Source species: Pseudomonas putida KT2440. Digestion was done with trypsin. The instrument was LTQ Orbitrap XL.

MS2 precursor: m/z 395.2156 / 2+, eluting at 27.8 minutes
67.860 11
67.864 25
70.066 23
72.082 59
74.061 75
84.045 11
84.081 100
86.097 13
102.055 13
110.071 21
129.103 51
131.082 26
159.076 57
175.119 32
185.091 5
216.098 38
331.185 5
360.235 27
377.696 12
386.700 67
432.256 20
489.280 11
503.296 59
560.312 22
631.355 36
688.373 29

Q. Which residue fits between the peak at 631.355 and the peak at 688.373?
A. Delta = 57.018; match: glycine (G) (residue mass 57.021).

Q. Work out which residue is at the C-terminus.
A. R, arginine.

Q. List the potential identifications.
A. TGGAASVAR
Estimated confidence: confident
Other contenders: n/a

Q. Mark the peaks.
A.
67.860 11 none
67.864 25 none
70.066 23 none
72.082 59 imm. V
74.061 75 a1
84.045 11 none
84.081 100 none
86.097 13 none
102.055 13 none
110.071 21 none
129.103 51 none
131.082 26 a2
159.076 57 b2
175.119 32 y1
185.091 5 none
216.098 38 b3
331.185 5 none
360.235 27 none
377.696 12 none
386.700 67 p-NH3++
432.256 20 y4
489.280 11 none
503.296 59 y5
560.312 22 none
631.355 36 y7
688.373 29 y8

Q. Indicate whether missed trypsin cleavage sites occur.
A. Zero.